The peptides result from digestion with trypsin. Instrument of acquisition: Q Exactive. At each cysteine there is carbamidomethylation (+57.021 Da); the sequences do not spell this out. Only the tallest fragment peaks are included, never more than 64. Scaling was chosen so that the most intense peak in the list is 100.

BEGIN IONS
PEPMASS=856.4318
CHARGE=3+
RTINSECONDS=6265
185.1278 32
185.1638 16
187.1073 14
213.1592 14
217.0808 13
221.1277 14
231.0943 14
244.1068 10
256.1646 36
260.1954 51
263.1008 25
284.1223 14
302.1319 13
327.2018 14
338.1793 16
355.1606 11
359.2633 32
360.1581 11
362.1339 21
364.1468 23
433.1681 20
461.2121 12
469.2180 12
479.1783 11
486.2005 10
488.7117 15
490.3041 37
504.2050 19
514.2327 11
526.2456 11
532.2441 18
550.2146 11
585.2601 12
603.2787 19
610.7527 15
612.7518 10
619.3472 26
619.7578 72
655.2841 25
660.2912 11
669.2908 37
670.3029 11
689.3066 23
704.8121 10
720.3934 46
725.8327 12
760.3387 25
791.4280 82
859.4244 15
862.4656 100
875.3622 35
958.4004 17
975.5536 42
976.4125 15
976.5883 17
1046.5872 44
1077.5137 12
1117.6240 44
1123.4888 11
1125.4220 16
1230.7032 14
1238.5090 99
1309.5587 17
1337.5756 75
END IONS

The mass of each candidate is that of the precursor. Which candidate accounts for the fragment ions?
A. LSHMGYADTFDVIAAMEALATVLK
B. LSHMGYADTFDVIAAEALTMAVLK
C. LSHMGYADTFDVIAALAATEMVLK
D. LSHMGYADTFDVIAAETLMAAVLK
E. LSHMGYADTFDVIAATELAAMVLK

Choice C, LSHMGYADTFDVIAALAATEMVLK.

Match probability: 0.99
Fragment assignments:
int IA 185.1278
int VI-CO 185.1638
int VI 213.1592
int DT 217.0808
int TE 231.0943
int IAA 256.1646
y_2 260.1954
int FD 263.1008
int ATE-H2O 284.1223
int ATE 302.1319
int AALA 327.2018
b_3 338.1793
y_3 359.2633
int EMV 360.1581
int TEM 362.1339
int DTF 364.1468
b_4 469.2180
int DTFD 479.1783
b_9 2+ 488.7117
y_4 490.3041
b_5 526.2456
b_11-H2O 2+ 610.7527
y_5 619.3472
b_11 2+ 619.7578
b_12-H2O 2+ 660.2912
b_12 2+ 669.2908
b_6 689.3066
y_6 720.3934
b_13 2+ 725.8327
b_7 760.3387
y_7 791.4280
y_8 862.4656
b_8 875.3622
b_9-H2O 958.4004
y_9 975.5536
b_9 976.4125
y_10 1046.5872
y_11 1117.6240
b_10 1123.4888
y_12 1230.7032
b_11 1238.5090
b_12 1337.5756